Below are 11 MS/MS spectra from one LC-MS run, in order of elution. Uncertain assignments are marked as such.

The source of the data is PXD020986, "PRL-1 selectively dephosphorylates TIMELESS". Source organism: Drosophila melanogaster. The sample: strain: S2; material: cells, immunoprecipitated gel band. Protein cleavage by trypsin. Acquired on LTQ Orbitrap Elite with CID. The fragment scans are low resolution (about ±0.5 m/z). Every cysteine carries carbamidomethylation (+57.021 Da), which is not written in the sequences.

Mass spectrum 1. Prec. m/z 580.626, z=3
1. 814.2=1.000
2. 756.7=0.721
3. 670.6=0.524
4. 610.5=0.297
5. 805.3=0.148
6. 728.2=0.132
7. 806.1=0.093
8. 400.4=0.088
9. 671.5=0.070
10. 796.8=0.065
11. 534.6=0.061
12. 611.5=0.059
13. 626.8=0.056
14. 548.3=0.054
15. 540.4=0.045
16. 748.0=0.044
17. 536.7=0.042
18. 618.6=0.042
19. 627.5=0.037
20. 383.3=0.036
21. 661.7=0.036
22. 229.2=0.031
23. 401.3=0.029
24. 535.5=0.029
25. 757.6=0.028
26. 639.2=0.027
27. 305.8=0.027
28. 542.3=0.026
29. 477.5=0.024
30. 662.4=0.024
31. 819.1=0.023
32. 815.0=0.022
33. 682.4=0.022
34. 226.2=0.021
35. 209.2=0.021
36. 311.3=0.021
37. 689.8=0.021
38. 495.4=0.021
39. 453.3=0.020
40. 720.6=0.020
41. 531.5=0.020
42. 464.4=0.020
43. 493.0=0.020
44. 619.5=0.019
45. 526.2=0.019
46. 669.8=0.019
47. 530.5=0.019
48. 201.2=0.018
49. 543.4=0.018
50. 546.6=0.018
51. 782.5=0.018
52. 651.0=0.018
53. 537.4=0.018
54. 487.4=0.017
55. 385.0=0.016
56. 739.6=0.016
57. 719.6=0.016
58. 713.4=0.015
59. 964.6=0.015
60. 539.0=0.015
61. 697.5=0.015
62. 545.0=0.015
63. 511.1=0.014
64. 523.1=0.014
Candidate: LN[+0.9840]GDSNANTNKPLPQR, fairly high; else LNGDSNAN[+0.9840]TNKPLPQR, very low
The peaks do not settle the modification site.
Calculated mass: 1738.8598 Da
Order not shown by the fragments: S5-A7, T9-K11, P12-L13, P14-R16
Marked peaks, taking the likeliest candidate: 229.2 (b2); 305.8 (y5 2+); 400.4 (y3); 477.5 (y8 2+); 495.4 (y4-H2O); 534.6 (y9 2+); 610.5 (y5); 611.5 (y5 isotope); 670.6 (y12 2+); 720.6 (y6-H2O); 728.2 (y13 2+); 756.7 (y14 2+); 805.3 (y15-H2O 2+ or y15-NH3 2+); 814.2 (y15 2+)

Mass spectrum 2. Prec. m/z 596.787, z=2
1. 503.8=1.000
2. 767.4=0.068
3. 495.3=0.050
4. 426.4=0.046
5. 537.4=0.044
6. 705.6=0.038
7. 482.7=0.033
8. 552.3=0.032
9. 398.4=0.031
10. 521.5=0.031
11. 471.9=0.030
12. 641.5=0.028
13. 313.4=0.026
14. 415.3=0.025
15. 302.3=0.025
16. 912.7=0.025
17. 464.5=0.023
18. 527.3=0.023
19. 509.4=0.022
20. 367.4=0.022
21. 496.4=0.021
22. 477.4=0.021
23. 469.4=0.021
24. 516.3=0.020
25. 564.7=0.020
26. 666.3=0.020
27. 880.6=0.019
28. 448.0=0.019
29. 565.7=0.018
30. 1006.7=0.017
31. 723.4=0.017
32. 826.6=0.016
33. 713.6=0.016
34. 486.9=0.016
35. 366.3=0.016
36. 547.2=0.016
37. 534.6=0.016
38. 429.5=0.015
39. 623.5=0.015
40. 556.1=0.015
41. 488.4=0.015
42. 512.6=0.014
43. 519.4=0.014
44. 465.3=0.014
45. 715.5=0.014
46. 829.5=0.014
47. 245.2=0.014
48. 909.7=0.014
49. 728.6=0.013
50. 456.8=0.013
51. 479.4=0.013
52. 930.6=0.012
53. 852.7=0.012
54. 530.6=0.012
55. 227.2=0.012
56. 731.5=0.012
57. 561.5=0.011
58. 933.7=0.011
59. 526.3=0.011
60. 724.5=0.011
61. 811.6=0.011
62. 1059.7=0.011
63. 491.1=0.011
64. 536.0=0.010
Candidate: IAQITNSTTED, fairly high
Calculated mass: 1191.5619 Da
Termini: one end was not made by the enzyme
Order not shown by the fragments: I1-Q3, S7-D11
Marked peaks: 313.4 (b3); 398.4 (a4); 426.4 (b4); 509.4 (b5-H2O); 527.3 (b5); 552.3 (y5); 641.5 (b6); 767.4 (y7); 912.7 (b9-H2O)

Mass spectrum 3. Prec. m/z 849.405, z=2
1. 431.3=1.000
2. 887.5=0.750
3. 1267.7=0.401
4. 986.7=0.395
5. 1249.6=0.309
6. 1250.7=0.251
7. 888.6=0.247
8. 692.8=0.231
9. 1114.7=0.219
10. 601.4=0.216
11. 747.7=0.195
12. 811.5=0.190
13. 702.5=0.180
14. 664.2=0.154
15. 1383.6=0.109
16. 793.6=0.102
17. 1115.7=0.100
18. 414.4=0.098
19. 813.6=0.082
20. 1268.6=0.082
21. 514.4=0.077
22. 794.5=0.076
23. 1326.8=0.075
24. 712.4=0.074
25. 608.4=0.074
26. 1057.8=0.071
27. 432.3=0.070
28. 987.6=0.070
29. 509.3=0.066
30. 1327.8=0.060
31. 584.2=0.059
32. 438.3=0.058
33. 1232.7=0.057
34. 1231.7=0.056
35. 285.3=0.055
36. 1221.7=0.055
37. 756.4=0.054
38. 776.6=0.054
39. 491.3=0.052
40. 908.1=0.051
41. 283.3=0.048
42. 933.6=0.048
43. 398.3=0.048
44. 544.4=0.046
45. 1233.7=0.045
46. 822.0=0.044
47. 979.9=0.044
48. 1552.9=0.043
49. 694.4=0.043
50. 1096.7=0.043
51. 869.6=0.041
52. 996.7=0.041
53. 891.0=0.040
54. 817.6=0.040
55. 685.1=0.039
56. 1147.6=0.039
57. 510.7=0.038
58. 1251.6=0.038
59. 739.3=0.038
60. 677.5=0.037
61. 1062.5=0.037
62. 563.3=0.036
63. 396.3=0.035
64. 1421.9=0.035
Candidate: GEQGPDGAVGQTGLP[+15.9949]GNK, medium
Marked peaks: 414.4 (y4-NH3); 431.3 (y4); 432.3 (y4 isotope); 544.4 (y5); 584.2 (b6); 601.4 (y6); 664.2 (y14 2+); 692.8 (y15 2+); 694.4 (b8-H2O); 702.5 (y7); 712.4 (b8); 747.7 (y16-H2O 2+); 756.4 (y16 2+); 793.6 (b9-H2O); 811.5 (b9); 813.6 (y8-NH3); 869.6 (y9-H2O); 887.5 (y9); 888.6 (y9 isotope); 986.7 (y10); 987.6 (y10 isotope); 996.7 (b11); 1096.7 (y12-H2O); 1114.7 (y12); 1115.7 (y12 isotope); 1249.6 (b14-H2O); 1267.7 (b14); 1268.6 (b14 isotope); 1326.8 (y14); 1327.8 (y14 isotope); 1383.6 (y15)

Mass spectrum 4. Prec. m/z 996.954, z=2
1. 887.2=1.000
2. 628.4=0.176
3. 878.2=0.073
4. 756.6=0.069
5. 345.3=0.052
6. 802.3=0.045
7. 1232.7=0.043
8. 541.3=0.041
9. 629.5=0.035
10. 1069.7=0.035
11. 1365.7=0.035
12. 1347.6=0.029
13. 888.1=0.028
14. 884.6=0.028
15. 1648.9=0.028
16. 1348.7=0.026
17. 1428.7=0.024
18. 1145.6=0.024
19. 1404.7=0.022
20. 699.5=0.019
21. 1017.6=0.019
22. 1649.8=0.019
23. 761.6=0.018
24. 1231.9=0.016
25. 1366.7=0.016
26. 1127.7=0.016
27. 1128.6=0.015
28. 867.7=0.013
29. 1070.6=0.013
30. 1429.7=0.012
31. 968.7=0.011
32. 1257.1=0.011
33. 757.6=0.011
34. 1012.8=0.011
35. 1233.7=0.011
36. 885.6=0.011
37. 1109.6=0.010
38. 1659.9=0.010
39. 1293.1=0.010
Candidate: GYP[+15.9949]GPTGDYGQQGAP[+15.9949]GLP[+15.9949]GR, medium
Marked peaks: 345.3 (y3); 628.4 (y6); 629.5 (y6 isotope); 699.5 (y7); 756.6 (y8); 757.6 (y8 isotope); 878.2 (y18-H2O 2+); 884.6 (y9); 885.6 (y9 isotope); 887.2 (y18 2+); 1069.7 (y11); 1070.6 (y11 isotope); 1109.6 (b11); 1232.7 (y12); 1233.7 (y12 isotope); 1347.6 (b14-H2O); 1365.7 (b14); 1366.7 (b14 isotope); 1404.7 (y14); 1648.9 (b17); 1649.8 (b17 isotope)

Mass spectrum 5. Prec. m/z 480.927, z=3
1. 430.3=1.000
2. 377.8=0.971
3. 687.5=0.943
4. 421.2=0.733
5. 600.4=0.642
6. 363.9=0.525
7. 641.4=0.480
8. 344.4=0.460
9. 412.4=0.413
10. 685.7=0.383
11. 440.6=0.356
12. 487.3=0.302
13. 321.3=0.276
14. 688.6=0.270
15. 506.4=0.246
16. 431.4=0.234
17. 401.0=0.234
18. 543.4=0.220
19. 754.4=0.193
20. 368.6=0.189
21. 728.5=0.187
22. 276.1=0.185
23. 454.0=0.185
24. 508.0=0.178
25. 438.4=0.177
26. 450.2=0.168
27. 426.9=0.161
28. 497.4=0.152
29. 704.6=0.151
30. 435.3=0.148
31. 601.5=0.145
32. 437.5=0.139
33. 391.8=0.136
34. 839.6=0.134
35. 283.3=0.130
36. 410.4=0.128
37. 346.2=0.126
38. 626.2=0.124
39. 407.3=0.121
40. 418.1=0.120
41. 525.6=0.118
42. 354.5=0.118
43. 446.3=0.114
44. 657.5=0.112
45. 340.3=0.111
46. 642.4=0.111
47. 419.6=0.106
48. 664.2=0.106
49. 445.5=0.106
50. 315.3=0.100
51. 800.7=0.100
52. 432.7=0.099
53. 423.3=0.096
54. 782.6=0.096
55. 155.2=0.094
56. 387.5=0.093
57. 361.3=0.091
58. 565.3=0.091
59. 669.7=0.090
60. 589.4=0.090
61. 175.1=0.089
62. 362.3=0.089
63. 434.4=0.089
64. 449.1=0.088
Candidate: GDKGEPGLSGLP[+15.9949]GLK, very low
Marked peaks: 321.3 (b7 2+); 344.4 (y7 2+); 377.8 (b8 2+); 401.0 (y8 2+); 412.4 (b9-H2O 2+ or y4-H2O); 421.2 (b9 2+); 430.3 (y4); 431.4 (y4 isotope); 487.3 (b5); 506.4 (b11 2+); 543.4 (y5); 600.4 (y6); 601.5 (y6 isotope); 641.4 (b7); 642.4 (b7 isotope); 687.5 (y7); 688.6 (y7 isotope); 754.4 (b8)

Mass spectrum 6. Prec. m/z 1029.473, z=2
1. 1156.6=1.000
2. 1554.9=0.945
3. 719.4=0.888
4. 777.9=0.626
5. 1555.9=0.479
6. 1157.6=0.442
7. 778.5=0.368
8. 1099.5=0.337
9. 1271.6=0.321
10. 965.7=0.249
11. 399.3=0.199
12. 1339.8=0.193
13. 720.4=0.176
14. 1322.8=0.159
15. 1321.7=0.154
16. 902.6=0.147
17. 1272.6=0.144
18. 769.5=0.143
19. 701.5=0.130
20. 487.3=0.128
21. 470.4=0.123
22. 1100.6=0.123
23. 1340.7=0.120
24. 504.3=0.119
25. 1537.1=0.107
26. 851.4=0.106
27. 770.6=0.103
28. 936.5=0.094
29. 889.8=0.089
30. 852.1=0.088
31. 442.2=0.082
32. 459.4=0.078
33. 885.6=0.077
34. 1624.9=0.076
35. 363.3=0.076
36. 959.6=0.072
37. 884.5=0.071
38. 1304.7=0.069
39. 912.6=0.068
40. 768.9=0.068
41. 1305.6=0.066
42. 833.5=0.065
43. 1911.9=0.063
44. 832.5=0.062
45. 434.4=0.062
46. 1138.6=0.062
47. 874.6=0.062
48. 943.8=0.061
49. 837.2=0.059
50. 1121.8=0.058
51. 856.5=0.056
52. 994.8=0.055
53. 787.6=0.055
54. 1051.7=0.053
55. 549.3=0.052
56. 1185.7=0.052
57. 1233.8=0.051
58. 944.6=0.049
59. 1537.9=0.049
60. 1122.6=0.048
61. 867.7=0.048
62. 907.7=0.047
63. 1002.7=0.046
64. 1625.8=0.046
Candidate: GNQGFP[+15.9949]GLDGPP[+15.9949]GLP[+15.9949]GDASEK, medium
Marked peaks: 363.3 (y3); 434.4 (y4); 487.3 (b5-NH3); 504.3 (b5); 549.3 (y5); 719.4 (y7); 720.4 (y7 isotope); 768.9 (y16-H2O 2+); 777.9 (y16 2+); 787.6 (b8); 832.5 (y8); 851.4 (y17 2+); 884.5 (b9-H2O); 902.6 (b9); 959.6 (b10); 1099.5 (y11); 1100.6 (y11 isotope); 1138.6 (y12-H2O); 1156.6 (y12); 1157.6 (y12 isotope); 1271.6 (y13); 1272.6 (y13 isotope); 1321.7 (b14-H2O); 1322.8 (b14-NH3); 1339.8 (b14); 1340.7 (b14 isotope); 1554.9 (y16); 1555.9 (y16 isotope); 1624.9 (b17); 1625.8 (b17 isotope); 1911.9 (b20)

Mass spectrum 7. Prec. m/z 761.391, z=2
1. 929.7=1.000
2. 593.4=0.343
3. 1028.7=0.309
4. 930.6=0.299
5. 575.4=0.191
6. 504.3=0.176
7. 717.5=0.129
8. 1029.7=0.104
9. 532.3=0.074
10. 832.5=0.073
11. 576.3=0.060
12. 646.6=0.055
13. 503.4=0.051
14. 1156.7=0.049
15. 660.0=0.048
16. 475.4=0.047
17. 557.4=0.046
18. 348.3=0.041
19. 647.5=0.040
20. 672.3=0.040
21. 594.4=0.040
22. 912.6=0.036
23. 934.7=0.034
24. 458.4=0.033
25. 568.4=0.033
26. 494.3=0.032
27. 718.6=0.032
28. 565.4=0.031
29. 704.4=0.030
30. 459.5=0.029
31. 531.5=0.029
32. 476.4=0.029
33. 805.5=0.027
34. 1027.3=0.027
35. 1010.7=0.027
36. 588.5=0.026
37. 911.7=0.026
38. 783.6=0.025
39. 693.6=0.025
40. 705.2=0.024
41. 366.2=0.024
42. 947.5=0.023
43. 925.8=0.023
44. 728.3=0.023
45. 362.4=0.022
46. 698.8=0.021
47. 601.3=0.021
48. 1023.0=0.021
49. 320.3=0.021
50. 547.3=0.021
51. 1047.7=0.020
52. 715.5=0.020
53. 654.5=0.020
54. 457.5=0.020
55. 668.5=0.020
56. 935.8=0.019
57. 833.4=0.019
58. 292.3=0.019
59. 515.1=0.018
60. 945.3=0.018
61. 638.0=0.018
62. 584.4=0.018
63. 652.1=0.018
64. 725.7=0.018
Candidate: [+27.9949]-SSYKVPDEILSQK, very low; else S[+27.9949]SYKVPDEILSQK, very low; else SS[+27.9949]YKVPDEILSQK, very low
The peaks do not settle the modification site.
Marked peaks, taking the likeliest candidate: 348.3 (b3-H2O); 362.4 (y3); 366.2 (b3); 458.4 (y4-NH3); 475.4 (y4); 494.3 (b4); 565.4 (a5); 575.4 (b5-H2O); 576.3 (b5-H2O isotope); 588.5 (y5); 593.4 (b5); 594.4 (b5 isotope); 717.5 (y6); 718.6 (y6 isotope); 805.5 (b7); 832.5 (y7); 833.4 (y7 isotope); 911.7 (y8-H2O); 912.6 (y8-NH3); 929.7 (y8); 930.6 (y8 isotope); 1010.7 (y9-H2O); 1028.7 (y9); 1029.7 (y9 isotope); 1047.7 (b9); 1156.7 (y10)

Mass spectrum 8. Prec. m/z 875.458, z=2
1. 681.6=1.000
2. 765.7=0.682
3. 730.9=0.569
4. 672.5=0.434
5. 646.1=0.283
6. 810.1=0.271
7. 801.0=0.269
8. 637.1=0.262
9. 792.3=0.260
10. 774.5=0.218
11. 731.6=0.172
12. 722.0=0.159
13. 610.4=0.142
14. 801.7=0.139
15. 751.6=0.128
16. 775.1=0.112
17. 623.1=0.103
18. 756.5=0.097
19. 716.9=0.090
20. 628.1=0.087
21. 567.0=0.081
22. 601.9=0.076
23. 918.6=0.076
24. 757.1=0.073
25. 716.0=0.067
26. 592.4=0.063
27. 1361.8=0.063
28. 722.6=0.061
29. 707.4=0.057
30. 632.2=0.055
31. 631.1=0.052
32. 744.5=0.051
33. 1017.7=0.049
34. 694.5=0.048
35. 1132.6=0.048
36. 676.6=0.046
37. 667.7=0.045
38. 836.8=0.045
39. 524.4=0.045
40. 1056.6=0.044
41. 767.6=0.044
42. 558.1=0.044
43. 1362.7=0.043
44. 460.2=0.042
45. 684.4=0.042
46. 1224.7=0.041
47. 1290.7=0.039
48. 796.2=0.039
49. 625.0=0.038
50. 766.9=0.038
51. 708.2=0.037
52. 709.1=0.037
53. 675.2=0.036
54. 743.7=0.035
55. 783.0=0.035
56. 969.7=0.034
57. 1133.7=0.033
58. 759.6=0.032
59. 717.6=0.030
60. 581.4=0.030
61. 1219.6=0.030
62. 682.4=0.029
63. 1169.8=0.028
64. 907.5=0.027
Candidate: HTATGIISHVDSAAVSAL, high
Calculated mass: 1748.9057 Da
Termini: one end was not made by the enzyme
Order not shown by the fragments: H1-T2, A3-I6, S8-H9
Marked peaks: 460.2 (y5); 567.0 (b11 2+); 581.4 (b6); 610.4 (b12 2+); 646.1 (b13 2+); 672.5 (b14-H2O 2+); 681.6 (b14 2+); 694.5 (b7); 730.9 (b15 2+); 756.5 (y16 2+); 774.5 (b16 2+); 810.1 (b17 2+); 918.6 (b9); 1017.7 (b10); 1056.6 (y11); 1132.6 (b11); 1133.7 (b11 isotope); 1169.8 (y12); 1219.6 (b12); 1290.7 (b13); 1361.8 (b14); 1362.7 (b14 isotope)

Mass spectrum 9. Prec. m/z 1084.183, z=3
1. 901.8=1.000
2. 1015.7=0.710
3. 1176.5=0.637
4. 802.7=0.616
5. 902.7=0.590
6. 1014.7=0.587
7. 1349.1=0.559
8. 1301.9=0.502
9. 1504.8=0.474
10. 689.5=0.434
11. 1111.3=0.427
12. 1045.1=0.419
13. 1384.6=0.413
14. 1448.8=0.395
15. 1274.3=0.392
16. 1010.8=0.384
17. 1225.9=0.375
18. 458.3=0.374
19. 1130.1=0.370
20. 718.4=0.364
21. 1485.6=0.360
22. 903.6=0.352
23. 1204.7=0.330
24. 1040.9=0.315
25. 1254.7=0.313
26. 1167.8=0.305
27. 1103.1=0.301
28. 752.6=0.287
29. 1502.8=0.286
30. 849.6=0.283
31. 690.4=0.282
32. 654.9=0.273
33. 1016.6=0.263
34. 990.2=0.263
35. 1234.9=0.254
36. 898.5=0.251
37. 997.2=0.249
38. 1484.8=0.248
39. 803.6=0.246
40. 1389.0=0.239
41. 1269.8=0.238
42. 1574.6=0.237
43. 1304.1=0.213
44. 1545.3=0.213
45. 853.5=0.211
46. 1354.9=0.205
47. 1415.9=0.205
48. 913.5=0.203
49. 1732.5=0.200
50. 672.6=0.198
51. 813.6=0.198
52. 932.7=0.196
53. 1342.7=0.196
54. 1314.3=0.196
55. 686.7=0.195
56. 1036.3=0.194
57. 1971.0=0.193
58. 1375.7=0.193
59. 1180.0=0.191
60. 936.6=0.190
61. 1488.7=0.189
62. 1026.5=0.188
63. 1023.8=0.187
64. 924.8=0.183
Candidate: EAPEEARPDNYM[+15.9949]VSN[+0.9840]GTNMLLVICATPIK, very low; else EAPEEARPDNYMVSN[+0.9840]GTNM[+15.9949]LLVICATPIK, very low; else EAPEEARPDNYMVSNGTN[+0.9840]M[+15.9949]LLVICATPIK, very low; else EAPEEARP[+15.9949]DNYMVSN[+0.9840]GTNMLLVICATPIK, very low
The peaks do not settle the modification site.
Marked peaks, taking the likeliest candidate: 458.3 (y4); 689.5 (y6); 802.7 (y7); 901.8 (y8); 902.7 (y8 isotope); 990.2 (y18 2+); 997.2 (b18 2+); 1014.7 (y9); 1234.9 (y22 2+); 1254.7 (b11-H2O); 1304.1 (y23-H2O 2+); 1354.9 (y12-H2O)

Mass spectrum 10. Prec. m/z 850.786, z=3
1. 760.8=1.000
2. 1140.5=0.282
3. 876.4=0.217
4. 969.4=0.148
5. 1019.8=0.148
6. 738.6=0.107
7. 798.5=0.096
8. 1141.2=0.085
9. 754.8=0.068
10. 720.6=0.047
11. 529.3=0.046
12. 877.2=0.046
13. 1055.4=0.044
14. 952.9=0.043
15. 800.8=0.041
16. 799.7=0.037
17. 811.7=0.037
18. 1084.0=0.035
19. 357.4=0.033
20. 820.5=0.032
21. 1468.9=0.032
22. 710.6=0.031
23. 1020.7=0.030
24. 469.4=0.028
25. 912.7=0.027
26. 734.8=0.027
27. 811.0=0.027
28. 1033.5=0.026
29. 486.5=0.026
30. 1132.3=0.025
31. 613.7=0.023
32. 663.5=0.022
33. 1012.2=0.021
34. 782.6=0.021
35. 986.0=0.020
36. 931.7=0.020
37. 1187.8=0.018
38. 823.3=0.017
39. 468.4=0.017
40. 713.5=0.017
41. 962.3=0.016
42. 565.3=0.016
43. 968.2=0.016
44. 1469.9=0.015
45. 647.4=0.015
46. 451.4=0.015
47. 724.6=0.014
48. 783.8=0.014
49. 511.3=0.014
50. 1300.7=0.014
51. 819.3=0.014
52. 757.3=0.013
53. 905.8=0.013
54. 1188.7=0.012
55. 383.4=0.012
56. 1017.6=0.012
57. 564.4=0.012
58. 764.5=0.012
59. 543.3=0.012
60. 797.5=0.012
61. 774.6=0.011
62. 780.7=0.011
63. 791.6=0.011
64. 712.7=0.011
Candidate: TGLP[+15.9949]GATGEPGKPALCDLSLIEPLK, medium
Marked peaks: 357.4 (y3); 469.4 (y4-NH3); 486.5 (y4); 760.8 (y22 3+); 798.5 (y23 3+); 811.0 (b17-H2O 2+); 876.4 (y16 2+ or b18 2+); 912.7 (y8); 969.4 (y18 2+); 1019.8 (y19 2+); 1055.4 (y20 2+); 1084.0 (y21 2+); 1140.5 (y22 2+); 1468.9 (y13); 1469.9 (y13 isotope)

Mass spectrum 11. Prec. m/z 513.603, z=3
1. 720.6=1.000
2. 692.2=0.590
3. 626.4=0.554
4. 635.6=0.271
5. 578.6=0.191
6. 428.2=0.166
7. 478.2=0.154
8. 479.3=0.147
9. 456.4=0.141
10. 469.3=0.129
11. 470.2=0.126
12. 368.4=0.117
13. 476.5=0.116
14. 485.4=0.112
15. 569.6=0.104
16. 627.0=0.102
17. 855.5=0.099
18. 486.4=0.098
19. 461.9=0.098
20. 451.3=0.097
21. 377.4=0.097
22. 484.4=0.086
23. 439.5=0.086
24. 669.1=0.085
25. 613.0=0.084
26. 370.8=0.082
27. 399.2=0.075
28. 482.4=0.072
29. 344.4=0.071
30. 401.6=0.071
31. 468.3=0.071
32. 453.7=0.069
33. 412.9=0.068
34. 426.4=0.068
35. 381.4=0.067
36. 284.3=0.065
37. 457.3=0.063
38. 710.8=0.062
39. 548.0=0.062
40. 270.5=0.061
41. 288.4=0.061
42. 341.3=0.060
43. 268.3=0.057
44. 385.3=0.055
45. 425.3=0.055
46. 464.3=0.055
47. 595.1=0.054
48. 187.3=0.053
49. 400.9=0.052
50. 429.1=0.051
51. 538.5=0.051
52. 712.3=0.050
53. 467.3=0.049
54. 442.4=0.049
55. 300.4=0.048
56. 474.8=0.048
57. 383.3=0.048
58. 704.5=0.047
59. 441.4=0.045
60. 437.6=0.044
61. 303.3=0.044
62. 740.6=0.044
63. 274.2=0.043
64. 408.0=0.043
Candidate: VGLS[+27.9949]WLDSDLHLR, fairly high
Calculated mass: 1537.7889 Da
Order not shown by the fragments: W5-L6, S8-L10, L12-R13
Marked peaks: 370.8 (y6 2+); 385.3 (b4); 425.3 (y3); 428.2 (y7 2+); 461.9 (y11 3+); 626.4 (b11 2+); 635.6 (y10 2+); 692.2 (y11 2+); 720.6 (y12 2+); 855.5 (y7)